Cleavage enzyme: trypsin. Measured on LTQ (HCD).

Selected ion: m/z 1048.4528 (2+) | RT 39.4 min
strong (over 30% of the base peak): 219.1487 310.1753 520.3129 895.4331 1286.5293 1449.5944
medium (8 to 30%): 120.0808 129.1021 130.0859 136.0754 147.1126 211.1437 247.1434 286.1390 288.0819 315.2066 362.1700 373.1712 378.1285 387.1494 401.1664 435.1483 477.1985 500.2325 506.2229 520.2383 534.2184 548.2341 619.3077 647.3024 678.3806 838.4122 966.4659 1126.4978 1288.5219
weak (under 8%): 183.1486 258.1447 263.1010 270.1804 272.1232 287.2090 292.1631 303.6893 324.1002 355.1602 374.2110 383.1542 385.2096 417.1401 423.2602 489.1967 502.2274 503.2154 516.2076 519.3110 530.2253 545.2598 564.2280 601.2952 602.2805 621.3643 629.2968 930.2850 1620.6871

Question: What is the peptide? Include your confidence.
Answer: VFDDGIYC[Carbamidomethyl]C[Carbamidomethyl]AGC[Carbamidomethyl]GTPLYK
How sure: almost certain, 99%

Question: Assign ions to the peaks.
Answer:
520.31	y4
1449.59	y12
310.18	y2
219.15	a2
1286.53	y11
895.43	y8
120.08	imm. F
286.14	internal DGI
619.31	a6
401.17	internal DDGI
1126.50	y10
247.14	b2
534.22	b5
966.47	y9
288.08	internal DDG
147.11	y1
378.13	internal FDD
678.38	y6
362.17	b3
647.30	b6
136.08	imm. Y
435.15	internal FDDG
506.22	a5
211.14	internal PL
477.20	b4
838.41	y7
130.09	y1-NH3
129.10	y1-H2O
621.36	y5
324.10	internal YC[Carbamidomethyl]
516.21	b5-H2O
263.10	internal FD
292.16	y2-H2O
183.15	internal PL-CO
629.30	b6-H2O
423.26	y3

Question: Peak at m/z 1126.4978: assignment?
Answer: The ion observed at m/z 1126.4978 is y10. It represents the last 10 residues (CAGCGTPLYK), charge 1+.

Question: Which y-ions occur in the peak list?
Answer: y1, y2, y3, y4, y5, y6, y7, y8, y9, y10, y11 and y12.